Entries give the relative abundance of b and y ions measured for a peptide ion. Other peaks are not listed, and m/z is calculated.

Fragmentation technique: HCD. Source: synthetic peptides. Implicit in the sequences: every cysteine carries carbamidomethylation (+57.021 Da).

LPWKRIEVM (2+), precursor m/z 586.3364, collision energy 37
150.0583/190 y1
211.1441/100 b2
249.1267/80 y2
341.2134/10 b5^2+
397.2234/30 b3
462.2767/40 b7^2+
481.2680/90 y7^2+
511.8109/40 b8^2+
529.7944/740 y8^2+
647.3545/200 y5
681.4195/50 b5
775.4495/650 y6
923.5461/110 b7
961.5288/1000 y7
1022.6146/20 b8
1058.5815/400 y8

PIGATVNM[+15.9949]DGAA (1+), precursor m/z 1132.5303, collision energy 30
211.1441/477 b2
268.1656/663 b3
339.2027/1000 b4
440.2504/488 b5
539.3188/407 b6
594.2188/640 y6
653.3617/488 b7
794.3349/407 y8
915.4241/488 b9

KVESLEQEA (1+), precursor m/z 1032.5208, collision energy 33
219.0975/70 y2
228.1707/150 b2
347.1561/190 y3
357.2133/510 b3
444.2453/320 b4
476.1987/50 y4
557.3293/920 b5
589.2828/40 y5
686.3719/1000 b6
805.3574/100 y7
814.4305/750 b7
943.4731/790 b8

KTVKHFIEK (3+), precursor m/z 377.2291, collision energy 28
147.1128/556 y1
268.6576/111 y4^2+
276.1554/270 y2
337.1870/222 y5^2+
371.2239/143 b6^2+
389.2395/270 y3
401.2345/238 y6^2+
450.7687/238 y7^2+
492.2873/222 b8^2+
501.2926/1000 y8^2+
536.3079/476 y4
673.3668/556 y5
801.4617/476 y6

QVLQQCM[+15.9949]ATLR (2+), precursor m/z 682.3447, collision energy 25
175.1190/520 y1
228.1343/670 b2
288.2030/200 y2
341.2183/400 b3
389.2507/210 y3
448.2099/140 y7^2+
460.2878/200 y4
469.2769/160 b4
512.2391/460 y8^2+
568.7812/750 y9^2+
597.3355/60 b5
607.3232/210 y5
618.3154/220 y10^2+
767.3539/790 y6
895.4124/1000 y7
1023.4710/740 y8
1076.4863/40 b9
1136.5551/940 y9
1189.5704/120 b10
1235.6235/60 y10

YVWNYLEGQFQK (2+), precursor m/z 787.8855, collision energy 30
147.1128/140 y1
263.1390/410 b2
275.1714/140 y2
422.2398/390 y3
449.2183/120 b3
506.7585/20 y8^2+
550.2984/100 y4
563.2612/160 b4
607.3198/870 y5
656.8196/40 y10^2+
726.3246/120 b5
736.3624/780 y6
839.4086/30 b6
849.4465/1000 y7
968.4512/10 b7
1012.5098/780 y8
1126.5527/690 y9
1312.6321/630 y10
1411.7004/40 y11

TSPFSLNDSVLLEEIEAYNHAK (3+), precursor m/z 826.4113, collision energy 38
147.1128/90 y1
189.0870/300 b2
218.1499/200 y2
352.1797/30 y6^2+
355.2088/970 y3
433.2082/20 b4
469.2518/720 y4
473.2431/50 y8^2+
520.2402/20 b5
632.3151/630 y5
633.3243/210 b6
703.3522/930 y6
832.3948/1000 y7
862.3941/60 b8
945.4789/480 y8
949.4261/30 b9
1048.4945/20 b10
1074.5215/390 y9
1203.5641/400 y10
1316.6481/290 y11
1429.7322/200 y12
1528.8005/40 y13
1615.8326/30 y14

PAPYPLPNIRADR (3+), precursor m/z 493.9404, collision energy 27
169.0972/150 b2
175.1190/40 y1
421.2356/30 y7^2+
429.2133/10 b4
477.7776/10 y8^2+
526.3040/1000 y9^2+
607.8356/120 y10^2+
656.3621/790 y11^2+
691.8806/80 y12^2+

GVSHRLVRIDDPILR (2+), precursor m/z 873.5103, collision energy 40
157.0972/10 b2
175.1190/250 y1
288.2030/50 y2
381.1881/20 b4
453.2750/20 b8^2+
498.3398/1000 y4
537.2892/40 b5
567.3306/80 b10^2+
613.3668/70 y5
624.8440/210 b11^2+
749.4417/20 b7
786.4545/10 b14^2+
795.4653/30 y13^2+
1018.6268/20 b9
1133.6538/80 b10
1248.6808/30 b11

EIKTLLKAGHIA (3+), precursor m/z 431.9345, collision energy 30
203.1390/618 y2
234.6319/118 y5^2+
243.1339/177 b2
298.6794/235 y6^2+
340.1979/147 y3
355.2214/88 y7^2+
371.2289/118 b3
397.2194/265 y4
411.7634/118 y8^2+
462.2873/206 y9^2+
468.2565/1000 y5
472.2766/235 b4
526.3348/559 y10^2+
546.3322/412 b10^2+
596.3515/882 y6
709.4355/206 y7
822.5196/88 y8
923.5673/118 y9

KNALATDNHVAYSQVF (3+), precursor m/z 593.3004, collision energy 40
166.0863/1000 y1
243.1452/80 b2
265.1547/130 y2
314.1823/80 b3
427.2664/80 b4
483.2436/890 b9^2+
498.3035/60 b5
532.7778/370 b10^2+
568.2964/570 b11^2+
599.3511/30 b6
649.8280/90 b12^2+
693.3441/40 b13^2+
714.3781/70 b7
757.3734/20 b14^2+
828.4210/270 b8
965.4799/140 b9
1064.5160/30 y9
1135.5854/30 b11

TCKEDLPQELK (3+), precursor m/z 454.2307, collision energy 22
147.1128/40 y1
260.1969/90 y2
262.0856/60 b2
307.6790/1000 y5^2+
317.6287/190 b5^2+
364.2211/30 y6^2+
374.1707/380 b6^2+
389.2395/40 y3
422.6971/30 b7^2+
486.2558/60 y8^2+
486.7264/20 b8^2+
517.2980/110 y4
519.2231/20 b4
550.3033/90 y9^2+
551.2477/40 b9^2+
614.3508/770 y5
630.3187/120 y10^2+
634.2501/190 b5
727.4349/20 y6
747.3342/160 b6